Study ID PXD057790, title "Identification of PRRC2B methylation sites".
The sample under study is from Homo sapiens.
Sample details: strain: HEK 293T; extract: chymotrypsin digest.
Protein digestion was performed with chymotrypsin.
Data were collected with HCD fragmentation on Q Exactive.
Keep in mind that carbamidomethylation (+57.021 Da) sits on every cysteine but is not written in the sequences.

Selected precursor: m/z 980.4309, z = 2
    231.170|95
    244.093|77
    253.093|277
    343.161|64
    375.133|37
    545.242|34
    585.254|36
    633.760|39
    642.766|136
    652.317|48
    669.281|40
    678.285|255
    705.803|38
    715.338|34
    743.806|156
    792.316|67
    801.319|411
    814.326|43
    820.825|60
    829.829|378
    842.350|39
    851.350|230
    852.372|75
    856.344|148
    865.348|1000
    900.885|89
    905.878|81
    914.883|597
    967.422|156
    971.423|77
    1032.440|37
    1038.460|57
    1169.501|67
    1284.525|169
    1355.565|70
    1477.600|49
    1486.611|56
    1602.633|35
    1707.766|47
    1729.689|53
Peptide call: HDKRDAEDAMDAMDGAVL
Probability correct: 99%
Alternative assignments: none in contention
Modified residues: none
Chemical formula: C78H126N24O31S2
Precursor mass error: +0.5 ppm
Bond coverage: 12 of 17
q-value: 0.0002
Observed mass: 1958.847 Da
Residues the ladder does not order: H1-D2, K3-D5, A6-D8
What each peak is: 231.17 -> y2; 244.09 -> int(DGA); 253.09 -> b2; 343.16 -> int(DGAV); 375.13 -> int(AMDG); 585.25 -> b10++; 633.76 -> b11-H2O++; 642.77 -> b11++; 652.32 -> b5; 669.28 -> b12-H2O++; 678.29 -> b12++; 743.81 -> b13++; 792.32 -> b14-H2O++; 801.32 -> b14++; 820.83 -> b15-H2O++; 829.83 -> b15++; 856.34 -> b16-H2O++; 865.35 -> b16++; 905.88 -> b17-H2O++; 914.88 -> b17++; 967.42 -> b8; 971.42 -> precursor-H2O++; 1038.46 -> b9; 1169.50 -> b10; 1284.53 -> b11; 1355.57 -> b12; 1486.61 -> b13; 1707.77 -> y16; 1729.69 -> b16